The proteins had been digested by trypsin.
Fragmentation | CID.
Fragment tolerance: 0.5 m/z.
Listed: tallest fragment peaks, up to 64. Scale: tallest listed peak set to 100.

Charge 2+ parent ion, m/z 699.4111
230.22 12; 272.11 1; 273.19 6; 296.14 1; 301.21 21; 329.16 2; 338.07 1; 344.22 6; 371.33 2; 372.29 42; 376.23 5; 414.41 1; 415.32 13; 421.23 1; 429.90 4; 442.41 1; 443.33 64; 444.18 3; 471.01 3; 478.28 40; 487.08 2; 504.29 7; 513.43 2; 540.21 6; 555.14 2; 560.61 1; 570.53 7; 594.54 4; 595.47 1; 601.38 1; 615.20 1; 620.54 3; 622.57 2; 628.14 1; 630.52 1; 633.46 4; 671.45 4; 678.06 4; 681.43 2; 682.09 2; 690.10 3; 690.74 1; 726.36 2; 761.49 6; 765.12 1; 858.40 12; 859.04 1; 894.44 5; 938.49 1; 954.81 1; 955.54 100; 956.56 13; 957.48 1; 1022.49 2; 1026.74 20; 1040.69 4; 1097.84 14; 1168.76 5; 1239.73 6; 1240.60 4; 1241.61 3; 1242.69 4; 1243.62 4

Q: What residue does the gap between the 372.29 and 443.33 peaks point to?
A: The peaks are 71.04 apart, matching alanine (A) with residue mass 71.04.

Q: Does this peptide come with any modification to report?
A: Yes. To report: a TMT 6/10/11-plex tag on the N-terminus and a TMT 6/10/11-plex tag on K9.

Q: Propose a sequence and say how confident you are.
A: [TMT6plex]-AAAPPQEQK[TMT6plex] (prob. 99%)

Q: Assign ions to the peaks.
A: {"y_6": 955.54, "b_3": 443.33, "b_2": 372.29, "y_6^2": 478.28, "b_1": 301.21, "y_7": 1026.74, "y_8": 1097.84, "a_3": 415.32, "y_6 13C": 956.56, "y_5": 858.40, "y_2": 504.29, "a_1": 273.19, "a_2": 344.22, "y_4": 761.49, "y_1": 376.23, "b_7": 894.44, "y_3": 633.46, "y_5^2": 429.90, "b_3 13C": 444.18, "b_8": 1022.49}

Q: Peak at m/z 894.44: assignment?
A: The ion observed at m/z 894.44 is b_7. It represents the first 7 residues (AAAPPQE), charge 1+.

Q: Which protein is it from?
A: Polyadenylate-binding protein 4 (PABPC4, Q13310, Homo sapiens), residues 560 to 568 (not unique: other genes encoding it, 1).